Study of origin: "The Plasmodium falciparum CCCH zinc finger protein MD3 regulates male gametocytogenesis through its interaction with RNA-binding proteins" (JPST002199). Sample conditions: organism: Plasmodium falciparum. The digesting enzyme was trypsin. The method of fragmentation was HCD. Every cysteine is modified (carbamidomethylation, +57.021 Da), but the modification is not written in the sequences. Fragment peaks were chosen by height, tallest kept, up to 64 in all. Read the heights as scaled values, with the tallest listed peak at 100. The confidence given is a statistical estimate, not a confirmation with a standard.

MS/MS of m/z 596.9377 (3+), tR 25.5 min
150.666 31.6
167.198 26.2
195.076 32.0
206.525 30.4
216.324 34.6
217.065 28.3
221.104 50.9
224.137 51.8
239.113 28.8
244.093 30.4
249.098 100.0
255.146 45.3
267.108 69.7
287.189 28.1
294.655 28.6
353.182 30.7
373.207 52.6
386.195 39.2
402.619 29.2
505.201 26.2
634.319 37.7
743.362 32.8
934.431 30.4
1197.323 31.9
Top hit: EHENITMYHFNPEK (90%)
Precursor error: -1.4 ppm
Bonds covered: 5 of 13
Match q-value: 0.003
Neutral mass: 1787.791 Da
Fragment assignments: {"y3": 373.207, "y5": 634.319, "y6^2+": 386.195, "y7": 934.431, "b2": 267.108, "b2-H2O": 249.098, "a2": 239.113}